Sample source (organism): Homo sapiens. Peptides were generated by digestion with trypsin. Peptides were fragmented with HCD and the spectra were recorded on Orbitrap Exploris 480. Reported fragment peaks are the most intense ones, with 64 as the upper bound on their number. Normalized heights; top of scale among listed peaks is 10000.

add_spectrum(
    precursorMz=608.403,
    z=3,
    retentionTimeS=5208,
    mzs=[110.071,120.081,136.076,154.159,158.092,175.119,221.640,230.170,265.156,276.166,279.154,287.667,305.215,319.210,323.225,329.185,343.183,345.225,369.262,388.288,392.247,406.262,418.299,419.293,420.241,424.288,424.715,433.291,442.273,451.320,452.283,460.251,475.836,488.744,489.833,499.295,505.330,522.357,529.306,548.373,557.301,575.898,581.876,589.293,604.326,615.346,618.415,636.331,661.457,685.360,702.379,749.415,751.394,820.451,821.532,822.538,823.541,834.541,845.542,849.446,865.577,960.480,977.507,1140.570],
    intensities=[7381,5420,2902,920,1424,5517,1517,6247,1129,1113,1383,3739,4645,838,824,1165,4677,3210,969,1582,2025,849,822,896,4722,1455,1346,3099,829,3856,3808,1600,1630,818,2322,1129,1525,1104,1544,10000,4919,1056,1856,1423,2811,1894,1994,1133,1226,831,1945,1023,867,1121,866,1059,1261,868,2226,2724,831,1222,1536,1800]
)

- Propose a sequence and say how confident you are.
  (+304.21)-K(+304.21)QLPSIPK(+304.21)
Reliability: 0.99

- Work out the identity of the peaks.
  451.320 y1; 548.373 y2; 661.457 y3; 845.542 y5; 369.262 b1++; 865.577 b2; 433.291 b2++; 489.833 b3++; 581.876 b5++; 424.288 b2-H2O++; 305.215 intact tag

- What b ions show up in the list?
  b1, b2, b3 and b5.

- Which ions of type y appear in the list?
  y1, y2, y3 and y5.

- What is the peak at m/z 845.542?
  m/z: 845.542 | Ion: y5 | Description: the last 5 residues (PSIPK), charge 1+